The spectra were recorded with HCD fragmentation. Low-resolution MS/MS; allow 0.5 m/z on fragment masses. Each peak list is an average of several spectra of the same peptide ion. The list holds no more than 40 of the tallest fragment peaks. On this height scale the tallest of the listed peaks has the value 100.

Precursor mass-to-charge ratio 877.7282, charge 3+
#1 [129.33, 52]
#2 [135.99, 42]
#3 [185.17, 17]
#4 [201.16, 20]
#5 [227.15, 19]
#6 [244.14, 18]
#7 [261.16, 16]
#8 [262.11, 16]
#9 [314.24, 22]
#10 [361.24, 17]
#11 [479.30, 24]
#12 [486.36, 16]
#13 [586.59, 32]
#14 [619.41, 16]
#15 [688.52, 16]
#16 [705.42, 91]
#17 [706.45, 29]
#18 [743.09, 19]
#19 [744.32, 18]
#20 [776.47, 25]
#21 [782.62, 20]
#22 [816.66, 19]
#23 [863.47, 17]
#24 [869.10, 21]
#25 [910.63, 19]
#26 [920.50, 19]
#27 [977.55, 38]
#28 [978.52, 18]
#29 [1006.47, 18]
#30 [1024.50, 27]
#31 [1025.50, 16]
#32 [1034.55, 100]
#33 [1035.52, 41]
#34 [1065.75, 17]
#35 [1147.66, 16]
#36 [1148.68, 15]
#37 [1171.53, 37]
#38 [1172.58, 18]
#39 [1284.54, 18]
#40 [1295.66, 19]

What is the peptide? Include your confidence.
KMDDEYQNFLAELGGGSAPESMNK
Conf.: confident

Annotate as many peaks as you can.
y1-H2O	129.33
immonium Y	135.99
y2-NH3	244.14
y2	261.16
y4	479.30
b9++	586.59
b5	619.41
y6	705.42
y6 isotope	706.45
b12++	743.09
y7	776.47
y8	863.47
y9	920.50
y10	977.55
y10 isotope	978.52
b8-H2O	1006.47
b8	1024.50
b8 isotope	1025.50
y11	1034.55
y11 isotope	1035.52
y12	1147.66
b9	1171.53
b9 isotope	1172.58
b10	1284.54

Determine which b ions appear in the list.
b5, b8, b9, b10 and b12.